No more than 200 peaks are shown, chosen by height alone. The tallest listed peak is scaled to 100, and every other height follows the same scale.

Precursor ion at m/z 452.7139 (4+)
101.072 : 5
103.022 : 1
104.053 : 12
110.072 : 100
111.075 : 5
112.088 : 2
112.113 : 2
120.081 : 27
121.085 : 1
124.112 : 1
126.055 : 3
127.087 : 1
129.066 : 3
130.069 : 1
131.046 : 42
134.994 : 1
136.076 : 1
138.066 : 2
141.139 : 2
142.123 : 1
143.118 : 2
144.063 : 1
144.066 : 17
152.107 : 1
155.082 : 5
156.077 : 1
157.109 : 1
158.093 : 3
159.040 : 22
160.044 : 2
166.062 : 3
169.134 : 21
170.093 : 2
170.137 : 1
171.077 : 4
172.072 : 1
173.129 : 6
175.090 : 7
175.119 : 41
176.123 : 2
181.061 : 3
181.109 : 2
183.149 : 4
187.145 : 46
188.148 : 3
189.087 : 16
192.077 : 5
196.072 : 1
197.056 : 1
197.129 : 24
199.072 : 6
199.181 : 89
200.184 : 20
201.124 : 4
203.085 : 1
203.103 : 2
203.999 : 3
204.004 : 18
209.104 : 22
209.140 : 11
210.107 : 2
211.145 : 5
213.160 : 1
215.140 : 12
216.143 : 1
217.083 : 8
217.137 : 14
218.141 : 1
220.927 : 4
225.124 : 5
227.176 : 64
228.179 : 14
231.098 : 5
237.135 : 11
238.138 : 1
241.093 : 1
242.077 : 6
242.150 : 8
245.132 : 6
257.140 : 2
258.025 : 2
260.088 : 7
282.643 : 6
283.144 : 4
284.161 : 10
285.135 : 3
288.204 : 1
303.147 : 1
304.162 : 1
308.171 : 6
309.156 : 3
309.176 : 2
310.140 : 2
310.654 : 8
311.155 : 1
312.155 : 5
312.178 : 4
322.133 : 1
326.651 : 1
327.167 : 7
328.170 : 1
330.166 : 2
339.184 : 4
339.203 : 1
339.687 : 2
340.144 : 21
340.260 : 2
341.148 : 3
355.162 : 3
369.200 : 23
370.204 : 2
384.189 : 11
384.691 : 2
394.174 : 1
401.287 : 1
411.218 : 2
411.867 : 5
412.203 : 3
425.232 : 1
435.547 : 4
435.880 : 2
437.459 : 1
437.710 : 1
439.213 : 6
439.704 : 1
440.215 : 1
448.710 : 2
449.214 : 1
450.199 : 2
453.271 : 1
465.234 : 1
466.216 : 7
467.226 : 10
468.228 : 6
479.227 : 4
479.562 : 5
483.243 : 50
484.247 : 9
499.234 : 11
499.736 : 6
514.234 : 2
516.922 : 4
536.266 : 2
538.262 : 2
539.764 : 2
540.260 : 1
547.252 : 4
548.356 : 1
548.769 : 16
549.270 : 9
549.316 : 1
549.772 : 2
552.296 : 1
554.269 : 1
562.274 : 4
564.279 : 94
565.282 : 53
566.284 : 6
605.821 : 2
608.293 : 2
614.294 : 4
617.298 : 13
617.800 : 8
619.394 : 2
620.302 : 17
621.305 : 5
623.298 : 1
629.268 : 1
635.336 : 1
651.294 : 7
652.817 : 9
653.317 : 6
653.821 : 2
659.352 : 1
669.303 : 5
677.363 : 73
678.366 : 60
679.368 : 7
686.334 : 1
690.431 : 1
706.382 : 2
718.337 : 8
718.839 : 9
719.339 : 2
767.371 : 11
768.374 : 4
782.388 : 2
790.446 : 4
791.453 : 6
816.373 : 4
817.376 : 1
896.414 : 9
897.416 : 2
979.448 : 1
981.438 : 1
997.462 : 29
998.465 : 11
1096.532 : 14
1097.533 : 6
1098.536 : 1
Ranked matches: {"[+43.0058]-DTIMAHVTEFHNGHR": 0.99}
Elemental formula: C76H114N26O24S | Monoisotopic mass: 1806.8220 Da | Precursor error: +2.5 ppm | Stretches of unproven order: none
What each peak is: 175.119 y1; 312.178 y2; 369.200 y3; 483.243 y4; 620.302 y5; 310.654 y5^2+; 767.371 y6; 384.189 y6^2+; 896.414 y7; 448.710 y7^2+; 997.462 y8; 499.234 y8^2+; 1096.532 y9; 548.769 y9^2+; 617.298 y10^2+; 411.867 y10^3+; 652.817 y11^2+; 435.547 y11^3+; 718.337 y12^2+; 479.227 y12^3+; 516.922 y13^3+; 159.040 b1; 260.088 b2; 157.109 y1-H2O; 158.093 y1-NH3; 465.234 y4-H2O; 466.216 y4-NH3; 439.704 y7-H2O^2+; 979.448 y8-H2O; 539.764 y9-H2O^2+; 608.293 y10-H2O^2+; 242.077 b2-H2O; 355.162 b3-H2O; 131.046 a1; 308.171 int AHV; 312.155 int VTE-H2O; 330.166 int VTE; 340.144 int MAH; 439.213 int MAHV; 467.226 int HVTE; 104.053 imm M; 110.072 imm H; 112.088 imm R-NH3; 120.081 imm F; 111.075 imm H isotope; 121.085 imm F isotope; 160.044 b1 isotope; 176.123 y1 isotope; 309.176 int AHV isotope; 311.155 y5^2+ isotope; 341.148 int MAH isotope; 370.204 y3 isotope; 384.691 y6^2+ isotope; 412.203 y10^3+ isotope; 435.880 y11^3+ isotope; 440.215 int MAHV isotope; 449.214 y7^2+ isotope; 468.228 int HVTE isotope; 479.562 y12^3+ isotope; 484.247 y4 isotope; 499.736 y8^2+ isotope; 549.270 y9^2+ isotope; 549.772 y9^2+ 2nd isotope; 617.800 y10^2+ isotope; 621.305 y5 isotope; 653.317 y11^2+ isotope; 653.821 y11^2+ 2nd isotope; 718.839 y12^2+ isotope; 719.339 y12^2+ 2nd isotope; 768.374 y6 isotope; 897.416 y7 isotope; 998.465 y8 isotope; 1097.533 y9 isotope; 1098.536 y9 2nd isotope

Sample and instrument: Organism(s): Homo sapiens. The sample: strain: U2OS; material: cells; method: Q Exactive HF; fraction: F2. Digest: trypsin. Fragmented by HCD.